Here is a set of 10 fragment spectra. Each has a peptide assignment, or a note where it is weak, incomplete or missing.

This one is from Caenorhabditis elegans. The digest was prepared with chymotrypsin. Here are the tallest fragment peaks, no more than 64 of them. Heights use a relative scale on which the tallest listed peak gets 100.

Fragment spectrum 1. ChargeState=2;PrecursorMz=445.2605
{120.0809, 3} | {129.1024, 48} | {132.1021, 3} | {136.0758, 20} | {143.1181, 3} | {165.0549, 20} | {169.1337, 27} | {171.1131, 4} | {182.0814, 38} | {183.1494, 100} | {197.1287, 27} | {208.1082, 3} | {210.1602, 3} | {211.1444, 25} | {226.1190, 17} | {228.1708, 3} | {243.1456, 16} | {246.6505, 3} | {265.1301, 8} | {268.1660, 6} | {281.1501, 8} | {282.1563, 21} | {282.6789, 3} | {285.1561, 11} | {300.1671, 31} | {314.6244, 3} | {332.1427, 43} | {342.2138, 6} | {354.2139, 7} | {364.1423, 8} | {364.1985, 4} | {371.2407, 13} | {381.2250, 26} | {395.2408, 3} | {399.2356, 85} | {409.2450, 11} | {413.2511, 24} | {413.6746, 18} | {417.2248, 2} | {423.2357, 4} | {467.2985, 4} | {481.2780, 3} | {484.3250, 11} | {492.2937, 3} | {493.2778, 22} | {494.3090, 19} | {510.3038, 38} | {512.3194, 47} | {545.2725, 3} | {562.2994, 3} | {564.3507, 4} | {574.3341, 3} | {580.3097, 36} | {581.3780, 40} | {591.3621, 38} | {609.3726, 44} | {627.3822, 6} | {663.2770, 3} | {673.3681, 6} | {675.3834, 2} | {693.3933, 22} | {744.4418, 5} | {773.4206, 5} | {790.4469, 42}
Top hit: VPIGNKVY, confident, 98%
Mods: none | Matched intensity: 50% | Cleavages seen: 6 of 7 | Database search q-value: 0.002
Fragment annotation: 136.0758 is immonium Y | 169.1337 is a(2) | 182.0814 is y(1) | 197.1287 is b(2) | 268.1660 is int PIG | 281.1501 is y(2) | 285.1561 is int IGN | 300.1671 is int GNK | 342.2138 is int NKV | 399.2356 is int GNKV | 409.2450 is y(3) | 413.2511 is int IGNK | 481.2780 is b(5) | 510.3038 is int PIGNK | 580.3097 is y(5) | 581.3780 is a(6) | 591.3621 is b(6)-H2O | 609.3726 is b(6) | 693.3933 is y(6) | 773.4206 is y(7)-NH3 | 790.4469 is y(7)

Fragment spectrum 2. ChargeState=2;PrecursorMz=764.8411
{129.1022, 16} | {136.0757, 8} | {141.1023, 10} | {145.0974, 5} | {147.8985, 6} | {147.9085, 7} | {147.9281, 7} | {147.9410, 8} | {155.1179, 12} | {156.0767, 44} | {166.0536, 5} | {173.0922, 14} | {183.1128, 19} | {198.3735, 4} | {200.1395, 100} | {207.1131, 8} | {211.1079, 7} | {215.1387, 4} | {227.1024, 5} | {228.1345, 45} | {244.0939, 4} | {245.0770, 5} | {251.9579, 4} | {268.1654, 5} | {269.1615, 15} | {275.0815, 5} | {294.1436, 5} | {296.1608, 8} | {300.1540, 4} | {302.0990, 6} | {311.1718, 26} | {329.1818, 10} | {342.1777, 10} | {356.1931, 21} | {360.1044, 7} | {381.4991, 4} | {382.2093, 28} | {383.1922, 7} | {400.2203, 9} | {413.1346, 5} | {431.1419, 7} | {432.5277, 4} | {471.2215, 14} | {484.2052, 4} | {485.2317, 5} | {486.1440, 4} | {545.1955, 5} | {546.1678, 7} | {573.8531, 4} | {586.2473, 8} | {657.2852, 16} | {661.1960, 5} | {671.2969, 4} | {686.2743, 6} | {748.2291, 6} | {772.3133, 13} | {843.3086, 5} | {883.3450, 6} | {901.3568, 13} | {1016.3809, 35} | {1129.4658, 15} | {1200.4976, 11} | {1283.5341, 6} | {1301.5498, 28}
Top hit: no peptide assigned

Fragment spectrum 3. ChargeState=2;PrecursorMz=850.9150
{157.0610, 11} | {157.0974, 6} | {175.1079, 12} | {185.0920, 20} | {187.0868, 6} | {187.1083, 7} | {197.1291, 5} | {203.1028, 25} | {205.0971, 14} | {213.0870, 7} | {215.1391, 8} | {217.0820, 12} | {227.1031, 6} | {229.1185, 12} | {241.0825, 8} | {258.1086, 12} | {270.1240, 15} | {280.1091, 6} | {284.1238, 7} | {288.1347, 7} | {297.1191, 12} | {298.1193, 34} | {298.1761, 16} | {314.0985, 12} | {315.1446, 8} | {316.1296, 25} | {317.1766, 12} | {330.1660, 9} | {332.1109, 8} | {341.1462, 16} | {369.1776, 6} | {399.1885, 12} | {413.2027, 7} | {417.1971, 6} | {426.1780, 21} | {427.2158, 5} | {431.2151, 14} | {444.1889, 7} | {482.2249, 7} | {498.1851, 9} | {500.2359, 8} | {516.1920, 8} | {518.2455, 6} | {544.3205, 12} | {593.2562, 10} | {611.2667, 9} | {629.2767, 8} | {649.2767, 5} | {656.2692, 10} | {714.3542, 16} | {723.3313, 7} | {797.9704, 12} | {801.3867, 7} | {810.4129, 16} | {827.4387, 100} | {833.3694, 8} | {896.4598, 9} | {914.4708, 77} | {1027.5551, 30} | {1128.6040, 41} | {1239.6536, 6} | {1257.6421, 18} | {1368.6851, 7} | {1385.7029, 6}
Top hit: EWQETLSPGEQQRL, confident, 99%
Mods: none | Matched intensity: 58% | Cleavages seen: 7 of 13 | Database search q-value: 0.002
Fragment annotation: 157.0974 is int SP-CO | 185.0920 is int SP | 197.1291 is int TL-H2O | 215.1391 is int TL | 258.1086 is int QE | 284.1238 is int PGE | 288.1347 is a(2) | 298.1193 is b(2)-H2O | 298.1761 is int LSP | 315.1446 is int WQ | 316.1296 is b(2) | 426.1780 is b(3)-H2O | 431.2151 is int ETLS | 444.1889 is b(3) | 544.3205 is y(4) | 656.2692 is b(5)-H2O | 810.4129 is y(7)-NH3 | 827.4387 is y(7) | 896.4598 is y(8)-H2O | 914.4708 is y(8) | 1027.5551 is y(9) | 1128.6040 is y(10) | 1257.6421 is y(11) | 1368.6851 is y(12)-NH3 | 1385.7029 is y(12)

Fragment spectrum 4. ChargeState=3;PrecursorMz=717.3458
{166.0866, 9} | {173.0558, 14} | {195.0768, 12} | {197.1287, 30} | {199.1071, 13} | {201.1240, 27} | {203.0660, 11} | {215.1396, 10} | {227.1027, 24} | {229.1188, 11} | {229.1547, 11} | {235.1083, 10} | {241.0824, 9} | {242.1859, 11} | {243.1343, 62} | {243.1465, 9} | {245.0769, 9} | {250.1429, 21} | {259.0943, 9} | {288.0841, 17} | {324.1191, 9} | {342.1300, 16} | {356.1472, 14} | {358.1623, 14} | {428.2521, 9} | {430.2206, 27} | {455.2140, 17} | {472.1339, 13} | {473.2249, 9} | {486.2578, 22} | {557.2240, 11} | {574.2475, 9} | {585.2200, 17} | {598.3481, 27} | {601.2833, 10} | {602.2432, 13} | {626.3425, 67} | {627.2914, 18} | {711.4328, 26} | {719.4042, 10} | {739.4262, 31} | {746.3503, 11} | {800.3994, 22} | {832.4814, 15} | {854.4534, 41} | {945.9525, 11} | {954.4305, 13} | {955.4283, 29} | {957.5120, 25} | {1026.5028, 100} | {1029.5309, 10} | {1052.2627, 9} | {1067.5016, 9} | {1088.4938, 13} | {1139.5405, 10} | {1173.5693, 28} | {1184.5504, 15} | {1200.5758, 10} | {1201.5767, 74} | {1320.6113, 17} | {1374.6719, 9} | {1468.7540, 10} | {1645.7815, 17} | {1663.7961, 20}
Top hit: RWSPVIDGDFM(ox)TKNPEEL, confident, 99%
Mods: oxidation on M11 | Matched intensity: 41% | Cleavages seen: 9 of 17 | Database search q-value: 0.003
Fragment annotation: 243.1343 is y(2)-H2O | 288.0841 is int DGD | 356.1472 is int PEE | 430.2206 is b(3) | 598.3481 is a(5) | 601.2833 is y(5) | 626.3425 is b(5) | 711.4328 is a(6) | 739.4262 is b(6) | 854.4534 is b(7) | 1026.5028 is b(9) | 1173.5693 is b(10) | 1320.6113 is b(11) | 1645.7815 is b(14)-H2O | 1663.7961 is b(14)

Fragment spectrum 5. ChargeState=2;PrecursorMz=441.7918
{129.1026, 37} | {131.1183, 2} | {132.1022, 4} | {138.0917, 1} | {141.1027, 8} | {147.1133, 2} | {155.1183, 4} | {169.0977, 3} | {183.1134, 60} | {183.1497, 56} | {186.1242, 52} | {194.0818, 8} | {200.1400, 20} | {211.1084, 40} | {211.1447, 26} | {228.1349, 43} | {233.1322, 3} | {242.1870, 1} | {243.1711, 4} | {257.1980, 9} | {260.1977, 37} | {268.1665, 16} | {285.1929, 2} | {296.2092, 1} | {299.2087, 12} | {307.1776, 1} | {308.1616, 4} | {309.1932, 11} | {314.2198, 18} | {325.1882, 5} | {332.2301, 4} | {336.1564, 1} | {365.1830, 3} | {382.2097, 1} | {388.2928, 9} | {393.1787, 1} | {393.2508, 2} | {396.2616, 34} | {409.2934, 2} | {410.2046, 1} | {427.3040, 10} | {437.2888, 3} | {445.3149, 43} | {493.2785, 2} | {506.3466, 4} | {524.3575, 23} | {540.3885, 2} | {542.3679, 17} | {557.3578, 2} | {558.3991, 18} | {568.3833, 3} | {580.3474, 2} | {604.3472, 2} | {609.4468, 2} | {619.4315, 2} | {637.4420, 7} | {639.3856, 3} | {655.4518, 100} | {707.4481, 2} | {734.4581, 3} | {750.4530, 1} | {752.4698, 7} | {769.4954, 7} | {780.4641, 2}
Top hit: LNPIGKKL, confident, 99%
Mods: none | Matched intensity: 74% | Cleavages seen: 7 of 7 | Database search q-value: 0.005
Fragment annotation: 132.1022 is y(1) | 183.1497 is int PI-CO | 186.1242 is int GK | 200.1400 is a(2) | 211.1084 is b(2)-NH3 | 211.1447 is int PI | 228.1349 is b(2) | 242.1870 is y(2)-H2O | 243.1711 is y(2)-NH3 | 257.1980 is int KK | 260.1977 is y(2) | 268.1665 is int PIG | 299.2087 is int IGK | 307.1776 is b(3)-H2O | 308.1616 is b(3)-NH3 | 314.2198 is int GKK | 325.1882 is b(3) | 382.2097 is int NPIG | 388.2928 is y(3) | 396.2616 is int PIGK | 427.3040 is y(4)-H2O | 445.3149 is y(4) | 524.3575 is int PIGKK | 558.3991 is y(5) | 655.4518 is y(6) | 734.4581 is b(7)-NH3 | 752.4698 is y(7)-NH3 | 769.4954 is y(7)

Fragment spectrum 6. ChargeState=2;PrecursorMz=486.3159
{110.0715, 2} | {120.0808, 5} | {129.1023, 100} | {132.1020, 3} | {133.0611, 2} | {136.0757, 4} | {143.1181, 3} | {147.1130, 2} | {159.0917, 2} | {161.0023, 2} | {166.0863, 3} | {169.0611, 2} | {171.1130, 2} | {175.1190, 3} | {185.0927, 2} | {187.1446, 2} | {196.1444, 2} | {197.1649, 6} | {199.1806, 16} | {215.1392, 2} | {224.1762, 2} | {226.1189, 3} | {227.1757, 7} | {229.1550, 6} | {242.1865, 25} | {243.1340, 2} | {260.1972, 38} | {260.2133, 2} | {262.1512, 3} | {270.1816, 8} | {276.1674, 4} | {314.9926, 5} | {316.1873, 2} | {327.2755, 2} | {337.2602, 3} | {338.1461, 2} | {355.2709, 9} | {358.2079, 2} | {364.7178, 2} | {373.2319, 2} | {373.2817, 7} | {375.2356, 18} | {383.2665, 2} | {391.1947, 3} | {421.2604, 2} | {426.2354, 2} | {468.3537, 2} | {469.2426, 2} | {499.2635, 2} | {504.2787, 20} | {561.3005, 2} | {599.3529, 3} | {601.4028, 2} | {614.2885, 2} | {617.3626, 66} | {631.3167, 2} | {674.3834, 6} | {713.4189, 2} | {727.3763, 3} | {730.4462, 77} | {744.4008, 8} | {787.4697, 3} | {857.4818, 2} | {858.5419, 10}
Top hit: LKIIESRL, fairly confident, 95%
Mods: none | Matched intensity: 51% | Cleavages seen: 6 of 7 | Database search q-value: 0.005
Fragment annotation: 132.1020 is y(1) | 199.1806 is int II-CO | 215.1392 is int IE-CO | 224.1762 is b(2)-H2O | 227.1757 is int II | 242.1865 is b(2) | 243.1340 is int IE | 327.2755 is a(3) | 337.2602 is b(3)-H2O | 355.2709 is b(3) | 358.2079 is y(3)-NH3 | 375.2356 is y(3) | 421.2604 is y(7)-NH3++ | 468.3537 is b(4) | 504.2787 is y(4) | 599.3529 is y(5)-H2O | 617.3626 is y(5) | 713.4189 is y(6)-NH3 | 730.4462 is y(6) | 858.5419 is y(7)

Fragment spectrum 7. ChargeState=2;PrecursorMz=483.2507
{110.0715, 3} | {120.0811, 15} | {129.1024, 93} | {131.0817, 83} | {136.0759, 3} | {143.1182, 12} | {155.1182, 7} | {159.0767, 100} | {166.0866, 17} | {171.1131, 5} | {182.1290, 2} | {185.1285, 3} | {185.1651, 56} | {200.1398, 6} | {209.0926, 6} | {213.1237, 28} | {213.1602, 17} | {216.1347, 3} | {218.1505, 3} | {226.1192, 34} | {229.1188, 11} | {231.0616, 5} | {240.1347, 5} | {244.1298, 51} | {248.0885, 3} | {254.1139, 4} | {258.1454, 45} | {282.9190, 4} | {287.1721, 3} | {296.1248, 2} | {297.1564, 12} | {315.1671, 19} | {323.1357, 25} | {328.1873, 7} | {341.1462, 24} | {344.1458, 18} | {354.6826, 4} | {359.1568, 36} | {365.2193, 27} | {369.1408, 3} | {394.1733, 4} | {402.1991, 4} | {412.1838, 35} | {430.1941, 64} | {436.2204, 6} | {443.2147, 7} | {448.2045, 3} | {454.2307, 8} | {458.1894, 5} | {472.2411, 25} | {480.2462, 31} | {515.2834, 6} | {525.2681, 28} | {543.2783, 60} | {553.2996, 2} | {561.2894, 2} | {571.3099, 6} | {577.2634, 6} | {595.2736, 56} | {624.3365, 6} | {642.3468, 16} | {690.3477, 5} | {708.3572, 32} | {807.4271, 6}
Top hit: SAVIDDKAF, confident, 98%
Mods: none | Matched intensity: 50% | Cleavages seen: 6 of 8 | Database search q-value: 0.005
Fragment annotation: 120.0811 is immonium F | 131.0817 is a(2) | 159.0767 is b(2) | 166.0866 is y(1) | 240.1347 is b(3)-H2O | 258.1454 is b(3) | 315.1671 is int DKA | 328.1873 is int VID | 344.1458 is int IDD | 354.6826 is y(6)++ | 359.1568 is int DDK | 365.2193 is y(3) | 430.1941 is int DDKA | 443.2147 is int VIDD | 472.2411 is int IDDK | 480.2462 is y(4) | 577.2634 is y(5)-H2O | 595.2736 is y(5) | 690.3477 is y(6)-H2O | 708.3572 is y(6) | 807.4271 is y(7)

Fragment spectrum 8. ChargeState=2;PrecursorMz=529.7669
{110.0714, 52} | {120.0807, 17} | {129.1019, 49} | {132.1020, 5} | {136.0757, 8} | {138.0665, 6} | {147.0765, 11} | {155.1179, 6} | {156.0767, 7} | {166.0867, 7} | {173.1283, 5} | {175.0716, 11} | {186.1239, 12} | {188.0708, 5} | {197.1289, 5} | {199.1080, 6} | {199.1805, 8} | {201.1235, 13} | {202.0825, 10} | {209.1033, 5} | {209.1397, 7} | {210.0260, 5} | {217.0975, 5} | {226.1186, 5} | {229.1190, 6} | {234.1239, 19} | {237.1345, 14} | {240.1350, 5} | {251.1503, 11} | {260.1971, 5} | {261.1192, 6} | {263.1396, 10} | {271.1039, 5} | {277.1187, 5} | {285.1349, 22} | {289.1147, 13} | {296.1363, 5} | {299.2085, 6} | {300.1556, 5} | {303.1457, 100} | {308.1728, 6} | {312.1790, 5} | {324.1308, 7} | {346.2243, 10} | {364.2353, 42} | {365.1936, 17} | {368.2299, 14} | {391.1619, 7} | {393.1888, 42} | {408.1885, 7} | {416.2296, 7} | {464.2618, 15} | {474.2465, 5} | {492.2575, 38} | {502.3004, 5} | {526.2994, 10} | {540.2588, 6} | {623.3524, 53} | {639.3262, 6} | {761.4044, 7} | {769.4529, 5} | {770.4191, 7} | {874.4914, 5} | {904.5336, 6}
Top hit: SSNFPSAHVL, fairly confident, 95%
Mods: none | Matched intensity: 36% | Cleavages seen: 6 of 9 | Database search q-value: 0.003
Fragment annotation: 110.0714 is immonium H | 120.0807 is immonium F | 132.1020 is y(1) | 147.0765 is a(2) | 175.0716 is b(2) | 261.1192 is a(3) | 271.1039 is b(3)-H2O | 289.1147 is b(3) | 296.1363 is int SAH | 308.1728 is int AHV | 312.1790 is y(6)++ | 368.2299 is y(3) | 393.1888 is int PSAH | 492.2575 is int PSAHV | 526.2994 is y(5) | 623.3524 is y(6) | 770.4191 is y(7)

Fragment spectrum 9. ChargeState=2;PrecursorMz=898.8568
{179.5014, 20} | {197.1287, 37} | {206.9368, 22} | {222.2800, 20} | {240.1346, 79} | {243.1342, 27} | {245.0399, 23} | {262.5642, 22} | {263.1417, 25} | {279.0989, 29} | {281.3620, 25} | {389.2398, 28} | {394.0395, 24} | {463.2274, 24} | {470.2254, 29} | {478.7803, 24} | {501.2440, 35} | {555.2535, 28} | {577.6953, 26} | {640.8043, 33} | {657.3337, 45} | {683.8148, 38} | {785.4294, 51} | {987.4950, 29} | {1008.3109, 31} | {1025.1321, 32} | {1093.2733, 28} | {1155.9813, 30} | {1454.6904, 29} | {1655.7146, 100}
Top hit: unidentified

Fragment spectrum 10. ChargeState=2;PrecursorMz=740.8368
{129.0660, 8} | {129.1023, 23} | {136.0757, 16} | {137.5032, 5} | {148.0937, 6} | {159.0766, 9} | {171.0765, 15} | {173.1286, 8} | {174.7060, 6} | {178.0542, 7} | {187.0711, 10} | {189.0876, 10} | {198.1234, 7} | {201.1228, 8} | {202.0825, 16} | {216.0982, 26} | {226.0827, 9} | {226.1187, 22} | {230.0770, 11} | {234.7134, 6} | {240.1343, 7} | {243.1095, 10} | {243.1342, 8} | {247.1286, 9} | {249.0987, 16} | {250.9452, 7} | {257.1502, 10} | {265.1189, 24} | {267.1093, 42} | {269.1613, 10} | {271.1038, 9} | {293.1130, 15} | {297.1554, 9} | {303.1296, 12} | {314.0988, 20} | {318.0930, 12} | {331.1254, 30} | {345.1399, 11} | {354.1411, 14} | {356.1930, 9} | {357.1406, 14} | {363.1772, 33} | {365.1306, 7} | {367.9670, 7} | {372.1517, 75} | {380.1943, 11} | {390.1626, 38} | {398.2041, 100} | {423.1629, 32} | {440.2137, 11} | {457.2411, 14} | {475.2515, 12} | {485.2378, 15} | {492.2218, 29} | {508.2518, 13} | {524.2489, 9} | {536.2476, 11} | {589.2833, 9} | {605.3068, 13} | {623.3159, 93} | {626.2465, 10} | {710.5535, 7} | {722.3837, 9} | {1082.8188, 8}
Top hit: TNDADQNVPQHEL, fairly confident, 90%
Mods: none | Matched intensity: 36% | Cleavages seen: 5 of 12 | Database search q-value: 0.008
Fragment annotation: 216.0982 is b(2) | 243.1342 is y(2)-H2O | 303.1296 is a(3) | 314.0988 is b(3)-NH3 | 331.1254 is b(3) | 363.1772 is int PQH | 380.1943 is y(3)-H2O | 398.2041 is y(3) | 492.2218 is int PQHE | 508.2518 is y(4)-H2O | 605.3068 is y(5)-H2O | 623.3159 is y(5) | 722.3837 is y(6)